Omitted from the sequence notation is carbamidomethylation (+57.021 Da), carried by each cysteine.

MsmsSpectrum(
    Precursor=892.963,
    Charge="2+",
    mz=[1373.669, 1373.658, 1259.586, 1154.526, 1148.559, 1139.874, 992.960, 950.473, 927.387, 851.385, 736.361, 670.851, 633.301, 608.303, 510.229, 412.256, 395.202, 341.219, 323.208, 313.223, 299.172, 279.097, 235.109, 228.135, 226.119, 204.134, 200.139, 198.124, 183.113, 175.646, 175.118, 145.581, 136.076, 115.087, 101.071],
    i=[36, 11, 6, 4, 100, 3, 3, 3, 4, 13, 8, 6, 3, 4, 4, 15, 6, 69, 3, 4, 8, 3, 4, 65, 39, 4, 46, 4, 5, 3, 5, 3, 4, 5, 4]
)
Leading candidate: NLLAPQPTVDQGPYSGK
Estimated probability: 99%
Modifications: none
Molecular formula: C79H125N21O26
Calculated mass: 1783.9105 Da
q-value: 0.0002
Protein: Enkurin domain-containing protein (TB927.1.990, Q4GZB9)
Protein's organism: Trypanosoma brucei
What each peak is:
| m/z | ion |
|---|---|
| 101.071 | Q immonium |
| 136.076 | Y immonium |
| 198.124 | internal-PQ-CO |
| 200.139 | a2 |
| 204.134 | y2 |
| 226.119 | internal-PQ |
| 228.135 | b2 |
| 313.223 | a3 |
| 323.208 | b3-H2O |
| 341.219 | b3 |
| 412.256 | b4 |
| 608.303 | y6 |
| 736.361 | y7 |
| 851.385 | y8 |
| 1148.559 | y11 |
| 1259.586 | y12-NH3 |
| 1373.669 | y13 |

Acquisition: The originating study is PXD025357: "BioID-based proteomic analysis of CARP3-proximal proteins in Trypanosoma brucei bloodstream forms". Source organism: Trypanosoma brucei. The sample: material: cells; time: bloodstream form. The digest was prepared with trypsin. The peptides were measured on Q Exactive. Fragments with a clear isotope pattern were recalculated as singly charged ions.